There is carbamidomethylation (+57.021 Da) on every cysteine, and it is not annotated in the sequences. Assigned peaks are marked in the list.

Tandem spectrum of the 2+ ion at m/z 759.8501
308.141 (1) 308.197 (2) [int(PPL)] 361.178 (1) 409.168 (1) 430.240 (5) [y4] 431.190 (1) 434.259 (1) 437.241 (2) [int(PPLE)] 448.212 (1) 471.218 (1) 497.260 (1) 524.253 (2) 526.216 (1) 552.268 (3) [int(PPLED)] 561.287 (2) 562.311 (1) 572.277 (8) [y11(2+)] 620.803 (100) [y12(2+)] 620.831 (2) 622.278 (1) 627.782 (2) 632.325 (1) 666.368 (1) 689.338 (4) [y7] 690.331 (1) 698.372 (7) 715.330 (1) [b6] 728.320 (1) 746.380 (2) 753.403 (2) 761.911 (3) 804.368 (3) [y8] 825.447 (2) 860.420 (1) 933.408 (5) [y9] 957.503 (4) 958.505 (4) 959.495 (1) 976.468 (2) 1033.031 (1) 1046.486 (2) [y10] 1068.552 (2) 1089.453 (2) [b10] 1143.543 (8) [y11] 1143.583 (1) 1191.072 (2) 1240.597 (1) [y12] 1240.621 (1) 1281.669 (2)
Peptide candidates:
1. YDPPLEDGAMPSAR (confident)
Formula: C65H99N17O23S | Theoretical neutral mass: 1517.6820 Da | Cleavages seen: 7 of 13 | Protein match: F-actin-capping protein subunit beta (CAPZB, P47756) | Species: Homo sapiens

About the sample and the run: Biological source: Homo sapiens. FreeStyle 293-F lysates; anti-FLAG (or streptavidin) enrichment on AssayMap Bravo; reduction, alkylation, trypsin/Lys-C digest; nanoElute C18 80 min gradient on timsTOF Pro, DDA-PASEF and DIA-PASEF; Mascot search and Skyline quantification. Sample conditions: strain: FreeStyle 293-F; material: cells; treatment: vehicle (DMSO); time: 10 min. Proteins were subjected to digestion with trypsin.